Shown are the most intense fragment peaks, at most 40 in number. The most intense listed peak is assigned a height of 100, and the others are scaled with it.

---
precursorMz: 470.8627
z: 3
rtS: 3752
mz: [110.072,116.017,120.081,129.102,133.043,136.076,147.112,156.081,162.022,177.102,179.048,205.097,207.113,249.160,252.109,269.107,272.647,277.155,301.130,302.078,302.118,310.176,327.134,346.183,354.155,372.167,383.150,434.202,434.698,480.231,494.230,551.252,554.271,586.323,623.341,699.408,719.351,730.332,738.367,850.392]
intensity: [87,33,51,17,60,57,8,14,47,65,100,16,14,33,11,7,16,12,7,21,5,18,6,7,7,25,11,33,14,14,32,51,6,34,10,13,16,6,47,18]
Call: AYHSLFMHNMC(cam)
Probability correct: 99%
Other contenders: n/a
Mods: carbamidomethylation on C11
Molecular formula: C61H87N17O16S3
Calculated monoisotopic mass: 1409.5679 Da
Precursor error: -1.1 ppm
Bond coverage: 6 of 10
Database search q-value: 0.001
Observed mass: 1409.566 Da
Termini: one end was not made by the enzyme
Residues whose order the peaks leave open: A1-H3, S4-F6
Peak identities: 179.05 y1; 372.17 b3; 719.35 b6; 850.39 b7; 494.23 b8^2; 551.25 b9^2; 354.16 b3-H2O; 554.27 b5-H2O; 207.11 a2; 252.11 internal HN; 269.11 internal MH; 301.13 internal YH; 383.15 internal MHN; 110.07 immonium H; 120.08 immonium F; 133.04 immonium C(cam); 136.08 immonium Y

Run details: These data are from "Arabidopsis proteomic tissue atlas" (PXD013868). This one is from Arabidopsis thaliana. The proteins were cleaved with trypsin. Setup: Q Exactive HF, HCD.